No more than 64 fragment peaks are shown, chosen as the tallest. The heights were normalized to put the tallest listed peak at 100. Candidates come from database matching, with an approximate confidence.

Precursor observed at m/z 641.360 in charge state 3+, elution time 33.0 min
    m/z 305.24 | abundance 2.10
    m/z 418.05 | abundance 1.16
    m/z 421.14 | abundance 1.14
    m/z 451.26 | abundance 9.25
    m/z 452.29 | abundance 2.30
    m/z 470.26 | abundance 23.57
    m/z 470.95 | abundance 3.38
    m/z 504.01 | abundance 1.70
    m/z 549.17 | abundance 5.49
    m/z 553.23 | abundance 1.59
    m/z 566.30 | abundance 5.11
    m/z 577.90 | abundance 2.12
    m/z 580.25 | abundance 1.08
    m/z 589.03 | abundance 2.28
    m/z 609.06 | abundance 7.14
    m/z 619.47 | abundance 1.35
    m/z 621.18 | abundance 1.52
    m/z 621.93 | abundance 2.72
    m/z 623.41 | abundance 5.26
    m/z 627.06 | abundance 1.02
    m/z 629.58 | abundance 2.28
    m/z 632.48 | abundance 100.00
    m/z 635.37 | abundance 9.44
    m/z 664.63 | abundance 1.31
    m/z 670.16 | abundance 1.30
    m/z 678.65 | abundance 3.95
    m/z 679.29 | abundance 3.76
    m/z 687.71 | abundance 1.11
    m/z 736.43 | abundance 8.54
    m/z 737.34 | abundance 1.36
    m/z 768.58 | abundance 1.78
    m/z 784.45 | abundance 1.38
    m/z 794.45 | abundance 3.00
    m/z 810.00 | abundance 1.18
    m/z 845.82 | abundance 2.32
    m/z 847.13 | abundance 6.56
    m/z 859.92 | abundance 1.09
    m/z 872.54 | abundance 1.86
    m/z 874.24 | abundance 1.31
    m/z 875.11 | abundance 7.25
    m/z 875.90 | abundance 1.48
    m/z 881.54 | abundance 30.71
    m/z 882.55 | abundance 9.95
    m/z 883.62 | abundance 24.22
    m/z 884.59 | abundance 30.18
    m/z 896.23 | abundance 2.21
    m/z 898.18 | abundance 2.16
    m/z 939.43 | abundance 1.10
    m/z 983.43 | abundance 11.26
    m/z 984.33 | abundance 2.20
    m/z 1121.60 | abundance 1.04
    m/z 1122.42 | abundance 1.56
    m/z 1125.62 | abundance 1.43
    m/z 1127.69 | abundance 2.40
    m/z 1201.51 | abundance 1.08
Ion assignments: 451.26 -> y1, 566.30 -> y2, 983.43 -> y7, 470.26 -> b3++, 577.90 -> b6++, 736.43 -> b9++, 635.37 -> precursor-H2O+++, 452.29 -> y1 iso1, 984.33 -> y7 iso1
Peptide candidates:
* (tmtpro)-SK(tmtpro)DGTGSDDK(tmtpro) | 99%
Mods: a TMTpro tag on the N-terminus, a TMTpro tag on K2 and a TMTpro tag on K10; Calculated mass: 1921.0574 Da; Matched intensity: 20%; Cleavages seen: 4 of 9; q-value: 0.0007; From protein: Microtubule-associated protein tau (MAPT, P10636); Neutral mass: 1921.058 Da

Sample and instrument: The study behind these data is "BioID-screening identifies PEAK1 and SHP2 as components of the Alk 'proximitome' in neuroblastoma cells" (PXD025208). Sample source (organism): Homo sapiens. Experimental condition: strain: neuroblastoma cell line expressing inducible ALK-BirA*; material: cells; extract: streptavidin pull-down of biotinylated proteins. Proteins were subjected to digestion with trypsin. For these measurements the instrument was Orbitrap Fusion Lumos and fragmentation was done by CID. Fragments were measured at unit resolution, so match them within 0.5 m/z.